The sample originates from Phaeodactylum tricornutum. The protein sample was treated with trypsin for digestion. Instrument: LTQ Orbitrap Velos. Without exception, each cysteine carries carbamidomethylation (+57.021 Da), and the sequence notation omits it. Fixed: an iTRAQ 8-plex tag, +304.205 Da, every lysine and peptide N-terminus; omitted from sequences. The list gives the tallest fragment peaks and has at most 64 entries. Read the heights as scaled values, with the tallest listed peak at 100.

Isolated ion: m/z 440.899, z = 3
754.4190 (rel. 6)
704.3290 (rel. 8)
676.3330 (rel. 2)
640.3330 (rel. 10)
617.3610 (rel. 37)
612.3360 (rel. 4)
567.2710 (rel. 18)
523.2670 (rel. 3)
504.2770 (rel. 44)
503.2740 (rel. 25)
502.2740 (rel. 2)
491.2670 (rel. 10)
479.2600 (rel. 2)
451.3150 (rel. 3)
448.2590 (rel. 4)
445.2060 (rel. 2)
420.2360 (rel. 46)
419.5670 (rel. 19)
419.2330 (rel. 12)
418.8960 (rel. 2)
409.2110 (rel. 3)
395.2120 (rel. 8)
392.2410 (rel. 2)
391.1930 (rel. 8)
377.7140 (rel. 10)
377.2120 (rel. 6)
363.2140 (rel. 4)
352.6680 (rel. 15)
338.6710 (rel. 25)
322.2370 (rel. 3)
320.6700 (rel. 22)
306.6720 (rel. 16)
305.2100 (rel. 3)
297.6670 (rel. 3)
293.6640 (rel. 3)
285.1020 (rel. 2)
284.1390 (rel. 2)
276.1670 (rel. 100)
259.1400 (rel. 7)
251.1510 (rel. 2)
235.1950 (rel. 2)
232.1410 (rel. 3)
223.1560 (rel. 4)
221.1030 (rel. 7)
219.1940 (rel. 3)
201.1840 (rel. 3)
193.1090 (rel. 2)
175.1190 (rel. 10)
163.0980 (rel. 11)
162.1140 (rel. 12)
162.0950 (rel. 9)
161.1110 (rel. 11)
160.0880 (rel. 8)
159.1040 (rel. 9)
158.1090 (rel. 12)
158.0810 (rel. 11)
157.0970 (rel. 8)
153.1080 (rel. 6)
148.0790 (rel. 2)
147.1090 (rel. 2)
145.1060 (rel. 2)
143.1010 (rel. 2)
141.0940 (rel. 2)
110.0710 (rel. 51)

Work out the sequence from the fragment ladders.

The neutral mass is 1319.675 Da for the 3+ precursor at m/z 440.899.

y series, read from the C-terminus, starting from water plus a proton (19.018):
y1 175.1190: +156.1012 = R
y2 276.1670: +101.0480 = T
y3 391.1930: +115.0260 = D
y4 504.2770: +113.0840 = L/I
y5 617.3610: +113.0840 = L/I
y6 754.4190: +137.0580 = H
Between the last y ion and the whole peptide (MH+): 566.26 = a gap, perhaps D + M(+15.99), after taking off the terminal +304.21

The b ions, taken from the N-terminus, build up from a proton (1.007):
b1 420.2360: +419.2287 = D with the terminal +304.21
b2 567.2710: +147.0350 = M(+15.99)
b3 704.3290: +137.0580 = H

The matched peptide is DM[Oxidation]HILDTR, calculated mass 1319.681 Da. The ladders do not distinguish L from I.

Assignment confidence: 99%
Annotated peaks:
H immonium 110.0710
y1 175.1190
HI-CO internal 223.1560
HI internal 251.1510
y2-NH3 259.1400
y2 276.1670
M[Oxidation]H internal 285.1020
intact tag 305.2100
b3²⁺ 352.6680
y6²⁺ 377.7140
y3 391.1930
a1 392.2410
b4²⁺ 409.2110
precursor-CH4SO³⁺ 419.5670
b1 420.2360
HILD internal 479.2600
b2-CH4SO 503.2740
y4 504.2770
b6²⁺ 523.2670
b2 567.2710
y5 617.3610
b3-CH4SO 640.3330
a3 676.3330
b3 704.3290
y6 754.4190